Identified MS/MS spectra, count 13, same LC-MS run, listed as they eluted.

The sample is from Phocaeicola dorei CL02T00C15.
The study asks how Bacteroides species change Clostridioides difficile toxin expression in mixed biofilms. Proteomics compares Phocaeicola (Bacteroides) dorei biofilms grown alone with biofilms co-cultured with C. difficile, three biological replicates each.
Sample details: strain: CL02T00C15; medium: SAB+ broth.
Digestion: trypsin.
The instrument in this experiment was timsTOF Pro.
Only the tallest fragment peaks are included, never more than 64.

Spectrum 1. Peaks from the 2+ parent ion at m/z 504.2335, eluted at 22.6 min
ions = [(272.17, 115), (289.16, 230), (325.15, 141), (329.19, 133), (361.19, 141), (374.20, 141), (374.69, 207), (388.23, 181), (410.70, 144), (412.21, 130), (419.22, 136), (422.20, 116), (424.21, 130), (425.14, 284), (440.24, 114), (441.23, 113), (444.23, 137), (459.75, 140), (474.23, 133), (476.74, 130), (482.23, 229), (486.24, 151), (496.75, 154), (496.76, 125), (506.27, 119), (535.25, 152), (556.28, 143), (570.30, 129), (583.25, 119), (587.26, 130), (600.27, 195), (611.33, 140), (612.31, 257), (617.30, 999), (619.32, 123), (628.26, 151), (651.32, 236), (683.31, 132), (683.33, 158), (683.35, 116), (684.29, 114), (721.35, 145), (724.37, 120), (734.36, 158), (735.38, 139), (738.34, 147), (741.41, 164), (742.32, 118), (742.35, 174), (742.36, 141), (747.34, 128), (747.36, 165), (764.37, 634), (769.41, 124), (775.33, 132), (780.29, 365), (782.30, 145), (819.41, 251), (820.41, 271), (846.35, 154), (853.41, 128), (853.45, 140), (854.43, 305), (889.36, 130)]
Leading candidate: ENFNDVNR (confidence 0.98)
Annotation:
289.16 y2
388.23 y3
486.24 y4-17
600.27 y5-17
617.30 y5
747.34 y6-17
764.37 y6

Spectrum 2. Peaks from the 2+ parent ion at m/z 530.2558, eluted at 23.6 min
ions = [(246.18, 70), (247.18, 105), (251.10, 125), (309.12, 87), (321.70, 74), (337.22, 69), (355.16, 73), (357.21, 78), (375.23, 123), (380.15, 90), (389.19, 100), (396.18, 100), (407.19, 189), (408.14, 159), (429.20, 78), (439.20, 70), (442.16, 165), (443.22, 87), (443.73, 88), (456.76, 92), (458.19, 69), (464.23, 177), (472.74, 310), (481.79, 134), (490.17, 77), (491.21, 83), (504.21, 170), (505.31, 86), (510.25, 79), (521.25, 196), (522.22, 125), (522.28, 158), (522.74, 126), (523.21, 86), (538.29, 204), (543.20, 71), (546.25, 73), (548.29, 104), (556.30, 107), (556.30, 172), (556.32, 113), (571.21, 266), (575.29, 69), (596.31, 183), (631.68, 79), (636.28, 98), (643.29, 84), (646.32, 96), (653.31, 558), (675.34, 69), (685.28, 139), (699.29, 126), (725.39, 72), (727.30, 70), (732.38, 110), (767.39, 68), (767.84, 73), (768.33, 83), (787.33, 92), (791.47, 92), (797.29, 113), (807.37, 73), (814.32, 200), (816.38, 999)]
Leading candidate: DKYDYEVK (confidence 0.99)
Annotation:
246.18 y2
357.21 y3-18
375.23 y3
389.19 b3-18
407.19 b3
408.14 internal DYE
442.16 internal YDY
464.23 y7-17^2
472.74 y7^2
504.21 b4-18
521.25 p-18^2
522.22 b4
538.29 y4
636.28 y5-17
653.31 y5
685.28 b5
797.29 b6-17
814.32 b6
816.38 y6

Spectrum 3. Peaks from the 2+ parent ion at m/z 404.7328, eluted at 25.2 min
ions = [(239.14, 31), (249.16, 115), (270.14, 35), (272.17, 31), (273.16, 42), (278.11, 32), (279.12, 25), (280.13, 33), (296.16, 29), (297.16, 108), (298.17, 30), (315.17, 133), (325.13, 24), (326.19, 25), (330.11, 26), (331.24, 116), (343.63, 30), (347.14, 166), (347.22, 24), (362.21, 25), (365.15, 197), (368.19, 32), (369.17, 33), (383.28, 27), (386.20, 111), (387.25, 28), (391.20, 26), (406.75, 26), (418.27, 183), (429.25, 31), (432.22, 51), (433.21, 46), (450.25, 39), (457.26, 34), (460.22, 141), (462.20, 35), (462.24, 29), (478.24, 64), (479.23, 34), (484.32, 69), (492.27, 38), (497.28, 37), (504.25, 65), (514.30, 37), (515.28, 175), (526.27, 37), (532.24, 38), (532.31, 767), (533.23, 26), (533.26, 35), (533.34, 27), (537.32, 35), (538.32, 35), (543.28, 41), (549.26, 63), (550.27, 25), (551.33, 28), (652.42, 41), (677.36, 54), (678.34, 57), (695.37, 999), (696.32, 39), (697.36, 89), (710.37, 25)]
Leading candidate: LYNSLAK (confidence 0.95)
Annotation:
249.16 a2
297.16 internal NSL-18
315.17 internal NSL
331.24 y3
347.14 internal YNS-18
365.15 internal YNS
391.20 b3
418.27 y4
460.22 b4-18
478.24 b4
514.30 y5-18
515.28 y5-17
532.31 y5
677.36 y6-18
678.34 y6-17
695.37 y6

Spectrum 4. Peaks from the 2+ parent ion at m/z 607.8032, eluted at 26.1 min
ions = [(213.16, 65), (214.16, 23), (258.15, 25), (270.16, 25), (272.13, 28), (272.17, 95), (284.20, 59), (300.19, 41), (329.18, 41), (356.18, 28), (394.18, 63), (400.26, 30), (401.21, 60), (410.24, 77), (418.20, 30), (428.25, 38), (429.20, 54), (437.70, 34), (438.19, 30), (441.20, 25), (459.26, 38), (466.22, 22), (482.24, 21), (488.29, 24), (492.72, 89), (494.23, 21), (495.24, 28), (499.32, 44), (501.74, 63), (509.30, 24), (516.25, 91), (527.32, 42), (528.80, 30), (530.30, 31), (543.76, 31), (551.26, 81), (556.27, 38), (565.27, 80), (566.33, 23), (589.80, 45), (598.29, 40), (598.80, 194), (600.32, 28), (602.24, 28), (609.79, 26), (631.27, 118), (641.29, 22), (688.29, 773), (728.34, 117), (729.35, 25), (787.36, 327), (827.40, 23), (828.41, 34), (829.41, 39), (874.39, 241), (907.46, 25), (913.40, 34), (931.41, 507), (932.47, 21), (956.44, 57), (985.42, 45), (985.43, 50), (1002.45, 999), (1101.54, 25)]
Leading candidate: LVAGSVGDDEPR (confidence 0.99)
Annotation:
213.16 b2
272.13 internal VGD
272.17 y2
284.20 b3
394.18 y7^2
400.26 a5
401.21 y3
410.24 b5-18
428.25 b5
437.70 y8^2
466.22 y9^2
492.72 y10-18^2
499.32 a6
501.74 y10^2
509.30 b6-18
516.25 y4
527.32 b6
551.26 y11^2
566.33 b7-18
598.80 p-18^2
631.27 y5
688.29 y6
787.36 y7
874.39 y8
913.40 y9-18
931.41 y9
985.42 y10-17
1002.45 y10
Likely also present: EKEVYFNER, 2+, precursor 607.30. Ions: b2 258.15, y3 418.20, y4 565.27, y5 728.34, y6 827.40

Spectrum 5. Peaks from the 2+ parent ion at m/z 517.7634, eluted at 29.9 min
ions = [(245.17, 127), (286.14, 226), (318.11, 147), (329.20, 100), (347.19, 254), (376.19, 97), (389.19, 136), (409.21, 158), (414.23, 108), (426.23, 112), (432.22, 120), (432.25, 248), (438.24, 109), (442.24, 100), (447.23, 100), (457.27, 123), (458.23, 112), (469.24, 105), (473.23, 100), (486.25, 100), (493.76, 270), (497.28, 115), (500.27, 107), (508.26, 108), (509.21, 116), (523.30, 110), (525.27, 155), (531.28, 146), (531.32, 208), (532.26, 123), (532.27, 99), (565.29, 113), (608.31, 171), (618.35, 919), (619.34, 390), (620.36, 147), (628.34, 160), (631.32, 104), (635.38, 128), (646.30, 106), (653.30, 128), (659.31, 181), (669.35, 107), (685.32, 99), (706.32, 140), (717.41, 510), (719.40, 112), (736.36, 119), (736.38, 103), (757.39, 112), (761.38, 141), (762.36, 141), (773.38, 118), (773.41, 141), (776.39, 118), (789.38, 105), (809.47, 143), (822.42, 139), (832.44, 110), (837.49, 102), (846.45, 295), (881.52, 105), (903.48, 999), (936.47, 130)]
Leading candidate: MGEVSALAEK (confidence 0.99)
Annotation:
286.14 internal GEV
318.11 b3
347.19 y3
531.32 y5
618.35 y6
717.41 y7
846.45 y8
903.48 y9

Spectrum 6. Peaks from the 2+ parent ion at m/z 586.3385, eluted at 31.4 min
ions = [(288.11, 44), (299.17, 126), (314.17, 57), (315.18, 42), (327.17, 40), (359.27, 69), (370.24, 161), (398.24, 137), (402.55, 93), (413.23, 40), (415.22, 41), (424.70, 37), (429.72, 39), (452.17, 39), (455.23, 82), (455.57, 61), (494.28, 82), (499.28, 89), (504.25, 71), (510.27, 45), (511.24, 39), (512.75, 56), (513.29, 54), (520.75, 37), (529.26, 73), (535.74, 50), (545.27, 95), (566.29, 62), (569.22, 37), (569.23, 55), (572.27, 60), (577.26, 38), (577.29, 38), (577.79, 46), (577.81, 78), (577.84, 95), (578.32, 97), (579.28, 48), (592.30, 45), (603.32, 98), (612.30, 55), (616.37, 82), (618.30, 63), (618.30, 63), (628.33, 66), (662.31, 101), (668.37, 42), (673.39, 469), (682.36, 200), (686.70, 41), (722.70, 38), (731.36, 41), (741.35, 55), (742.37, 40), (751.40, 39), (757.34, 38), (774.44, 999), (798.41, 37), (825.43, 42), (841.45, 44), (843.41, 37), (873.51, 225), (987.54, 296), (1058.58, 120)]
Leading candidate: IANVTGEQIVK (confidence 0.99)
Annotation:
299.17 b3
359.27 y3
370.24 a4
398.24 b4
494.28 y9^2
499.28 b5
616.37 y5
673.39 y6
774.44 y7
873.51 y8
987.54 y9
1058.58 y10

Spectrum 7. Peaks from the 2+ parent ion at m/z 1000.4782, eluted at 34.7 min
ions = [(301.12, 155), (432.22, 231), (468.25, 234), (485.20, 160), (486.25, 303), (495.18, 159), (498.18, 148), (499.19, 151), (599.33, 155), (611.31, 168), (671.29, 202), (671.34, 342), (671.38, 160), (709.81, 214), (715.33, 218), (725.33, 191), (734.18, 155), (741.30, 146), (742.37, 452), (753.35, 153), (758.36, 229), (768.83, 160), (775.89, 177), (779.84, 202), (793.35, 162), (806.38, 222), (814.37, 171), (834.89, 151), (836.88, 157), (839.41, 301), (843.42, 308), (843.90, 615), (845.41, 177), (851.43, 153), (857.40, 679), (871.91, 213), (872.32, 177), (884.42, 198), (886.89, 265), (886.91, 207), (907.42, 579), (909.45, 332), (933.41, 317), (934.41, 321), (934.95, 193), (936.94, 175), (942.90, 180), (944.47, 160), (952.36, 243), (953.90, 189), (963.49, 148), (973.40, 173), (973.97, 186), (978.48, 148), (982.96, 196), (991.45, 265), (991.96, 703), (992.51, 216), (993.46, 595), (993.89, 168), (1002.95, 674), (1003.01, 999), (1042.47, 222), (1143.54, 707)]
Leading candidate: SVEGLGQADPIGNNDTAEGR (confidence 0.90)
Annotation:
432.22 y4
468.25 b5-18
486.25 b5
671.34 b7
742.37 b8
814.37 y16^2
857.40 b9
907.42 y18^2
933.41 y9
934.41 y9 iso1
991.45 p-18^2
991.96 p-17^2
1143.54 y11

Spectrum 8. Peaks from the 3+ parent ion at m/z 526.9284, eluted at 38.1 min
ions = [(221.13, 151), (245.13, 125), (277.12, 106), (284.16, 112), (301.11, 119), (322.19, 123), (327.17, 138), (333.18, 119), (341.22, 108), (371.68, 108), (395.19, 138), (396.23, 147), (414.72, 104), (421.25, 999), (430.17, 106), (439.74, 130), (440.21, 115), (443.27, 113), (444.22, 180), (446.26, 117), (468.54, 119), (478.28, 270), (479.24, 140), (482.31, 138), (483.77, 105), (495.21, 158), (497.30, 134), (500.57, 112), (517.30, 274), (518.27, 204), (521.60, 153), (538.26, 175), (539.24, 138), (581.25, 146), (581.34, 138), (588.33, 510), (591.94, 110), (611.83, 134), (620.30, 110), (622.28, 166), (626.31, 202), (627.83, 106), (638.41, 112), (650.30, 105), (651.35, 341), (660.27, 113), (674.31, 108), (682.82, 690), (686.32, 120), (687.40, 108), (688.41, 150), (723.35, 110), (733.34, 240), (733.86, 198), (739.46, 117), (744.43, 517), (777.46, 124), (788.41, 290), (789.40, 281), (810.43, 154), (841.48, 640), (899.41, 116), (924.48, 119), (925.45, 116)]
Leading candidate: LTFEYHHLSEFR (confidence 0.99)
Annotation:
322.19 y2
538.26 y4
620.30 b10-18^2
651.35 y5
674.31 y10-17^2
682.82 y10^2
733.34 y11^2
788.41 y6
925.45 y7
Likely also present: VLPGVAAIKGE, 2+, precursor 527.32. Ions: y5 517.30, y6 588.33, y8 744.43, y9 841.48

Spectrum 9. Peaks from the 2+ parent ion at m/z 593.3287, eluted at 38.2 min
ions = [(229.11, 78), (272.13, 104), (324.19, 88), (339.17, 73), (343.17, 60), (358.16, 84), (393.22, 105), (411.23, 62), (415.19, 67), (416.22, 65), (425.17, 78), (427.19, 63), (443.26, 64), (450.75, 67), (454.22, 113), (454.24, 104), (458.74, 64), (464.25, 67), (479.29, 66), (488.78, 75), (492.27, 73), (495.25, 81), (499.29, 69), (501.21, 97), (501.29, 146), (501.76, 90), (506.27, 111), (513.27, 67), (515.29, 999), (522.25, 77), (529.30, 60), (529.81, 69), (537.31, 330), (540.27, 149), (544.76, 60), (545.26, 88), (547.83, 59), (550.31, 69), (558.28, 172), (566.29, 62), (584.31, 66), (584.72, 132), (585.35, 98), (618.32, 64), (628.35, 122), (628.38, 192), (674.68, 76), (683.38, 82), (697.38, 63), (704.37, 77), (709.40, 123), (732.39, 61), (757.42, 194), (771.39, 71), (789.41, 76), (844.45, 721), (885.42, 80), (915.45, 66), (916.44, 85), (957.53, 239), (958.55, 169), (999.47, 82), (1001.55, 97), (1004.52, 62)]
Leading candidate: EVLSELPSGVR (confidence 0.99)
Annotation:
229.11 b2
324.19 b3-18
411.23 b4-18
515.29 y5
540.27 b5-18
558.28 b5
584.31 p-18^2
628.38 y6
757.42 y7
844.45 y8
957.53 y9

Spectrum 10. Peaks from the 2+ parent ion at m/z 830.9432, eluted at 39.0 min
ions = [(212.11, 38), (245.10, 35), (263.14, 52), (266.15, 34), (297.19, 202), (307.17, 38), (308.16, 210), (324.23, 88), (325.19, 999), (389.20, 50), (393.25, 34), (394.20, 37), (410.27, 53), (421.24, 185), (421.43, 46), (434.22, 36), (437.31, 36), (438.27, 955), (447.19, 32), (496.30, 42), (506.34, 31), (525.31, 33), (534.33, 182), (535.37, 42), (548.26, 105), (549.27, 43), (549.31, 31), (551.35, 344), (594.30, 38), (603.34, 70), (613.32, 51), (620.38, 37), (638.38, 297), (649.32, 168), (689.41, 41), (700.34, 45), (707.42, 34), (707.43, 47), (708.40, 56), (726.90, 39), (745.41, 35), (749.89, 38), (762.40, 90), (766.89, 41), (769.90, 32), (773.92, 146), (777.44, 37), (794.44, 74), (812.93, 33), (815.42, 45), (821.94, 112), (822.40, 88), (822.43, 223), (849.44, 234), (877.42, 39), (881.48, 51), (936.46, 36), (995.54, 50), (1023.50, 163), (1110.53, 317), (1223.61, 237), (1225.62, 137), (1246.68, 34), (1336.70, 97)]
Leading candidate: NPIIISSSSLTNSAEK (confidence 0.99)
Annotation:
297.19 a3
307.17 b3-18
308.16 b3-17
324.23 internal PII
325.19 b3
389.20 internal SSLT
421.24 b4-17
434.22 y4
437.31 internal PIII
438.27 b4
534.33 b5-17
548.26 y5
551.35 b5
620.38 b6-18
638.38 b6
649.32 y6
707.42 b7-18
708.40 b7-17
762.40 y7
773.92 y15^2
794.44 b8-18
821.94 p-18^2
822.43 p-17^2
849.44 y8
881.48 b9-18
936.46 y9
995.54 b10-17
1023.50 y10
1110.53 y11
1223.61 y12
1336.70 y13

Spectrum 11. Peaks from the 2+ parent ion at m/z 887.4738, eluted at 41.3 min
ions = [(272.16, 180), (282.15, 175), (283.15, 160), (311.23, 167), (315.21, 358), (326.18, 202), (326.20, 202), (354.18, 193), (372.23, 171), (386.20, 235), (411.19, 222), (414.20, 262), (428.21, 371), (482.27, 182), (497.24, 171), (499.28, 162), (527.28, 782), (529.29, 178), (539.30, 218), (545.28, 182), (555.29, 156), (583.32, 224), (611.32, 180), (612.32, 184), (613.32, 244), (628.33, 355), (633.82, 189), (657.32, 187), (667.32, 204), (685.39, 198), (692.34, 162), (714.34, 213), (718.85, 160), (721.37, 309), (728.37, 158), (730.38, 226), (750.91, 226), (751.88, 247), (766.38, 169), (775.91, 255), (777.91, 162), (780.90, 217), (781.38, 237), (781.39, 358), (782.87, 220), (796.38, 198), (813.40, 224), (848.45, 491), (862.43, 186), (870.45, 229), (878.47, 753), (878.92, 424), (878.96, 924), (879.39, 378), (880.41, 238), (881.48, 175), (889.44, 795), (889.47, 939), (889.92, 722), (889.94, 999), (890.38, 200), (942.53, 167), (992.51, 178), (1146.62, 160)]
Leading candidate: QVAEVTGGALYEIQPAK (confidence 0.90)
Annotation:
282.15 b3-17
411.19 b4-17
428.21 b4
499.28 a5
527.28 b5
628.33 b6
685.39 y6
796.38 b9-17
813.40 b9
848.45 y7
878.47 p-18^2
878.96 p-17^2
1146.62 y11

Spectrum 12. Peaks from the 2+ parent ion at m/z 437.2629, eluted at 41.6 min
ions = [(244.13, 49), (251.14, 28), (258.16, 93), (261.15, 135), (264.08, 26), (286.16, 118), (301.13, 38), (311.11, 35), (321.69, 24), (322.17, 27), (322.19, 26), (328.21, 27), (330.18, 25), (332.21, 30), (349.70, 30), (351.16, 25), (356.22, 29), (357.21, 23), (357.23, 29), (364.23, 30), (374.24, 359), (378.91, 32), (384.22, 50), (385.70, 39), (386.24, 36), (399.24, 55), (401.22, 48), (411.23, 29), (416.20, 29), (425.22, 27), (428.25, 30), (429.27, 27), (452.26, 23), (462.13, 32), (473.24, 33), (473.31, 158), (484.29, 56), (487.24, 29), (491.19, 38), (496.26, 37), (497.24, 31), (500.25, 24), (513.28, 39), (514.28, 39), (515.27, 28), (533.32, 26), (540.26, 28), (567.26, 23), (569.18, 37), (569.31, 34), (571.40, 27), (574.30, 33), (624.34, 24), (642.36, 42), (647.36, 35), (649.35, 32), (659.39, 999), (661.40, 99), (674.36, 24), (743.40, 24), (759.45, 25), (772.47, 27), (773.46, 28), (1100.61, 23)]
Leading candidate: TIWVLNK (confidence 0.99)
Annotation:
244.13 y2-17
261.15 y2
286.16 internal WV
321.69 y5-17^2
357.21 y3-17
374.24 y3
399.24 internal IWV
401.22 b3
428.25 p-18^2
473.31 y4
513.28 internal WVLN
642.36 y5-17
659.39 y5
772.47 y6

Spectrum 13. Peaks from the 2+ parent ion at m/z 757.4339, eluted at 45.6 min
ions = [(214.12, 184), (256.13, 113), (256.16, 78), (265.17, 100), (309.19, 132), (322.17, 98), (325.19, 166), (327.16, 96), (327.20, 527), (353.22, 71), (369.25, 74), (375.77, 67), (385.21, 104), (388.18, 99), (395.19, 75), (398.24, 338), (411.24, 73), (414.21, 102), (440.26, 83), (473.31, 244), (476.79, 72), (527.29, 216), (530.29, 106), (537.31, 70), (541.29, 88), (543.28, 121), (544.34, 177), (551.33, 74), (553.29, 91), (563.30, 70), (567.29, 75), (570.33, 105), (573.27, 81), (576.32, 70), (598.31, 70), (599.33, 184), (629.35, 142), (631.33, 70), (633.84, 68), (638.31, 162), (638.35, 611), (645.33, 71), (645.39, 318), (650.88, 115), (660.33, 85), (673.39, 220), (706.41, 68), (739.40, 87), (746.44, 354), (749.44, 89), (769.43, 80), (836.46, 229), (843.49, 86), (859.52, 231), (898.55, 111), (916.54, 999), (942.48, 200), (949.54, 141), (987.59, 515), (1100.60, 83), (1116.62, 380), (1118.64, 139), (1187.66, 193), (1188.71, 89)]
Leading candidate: NVLAEAGLTTANIVK (confidence 0.99)
Annotation:
214.12 b2
309.19 b3-18
327.20 b3
385.21 internal LAEA
388.18 internal TTAN
398.24 b4
473.31 y4
527.29 b5
544.34 y5
598.31 b6
638.31 b7-17
645.39 y6
650.88 y13^2
746.44 y7
859.52 y8
916.54 y9
987.59 y10
1116.62 y11
1187.66 y12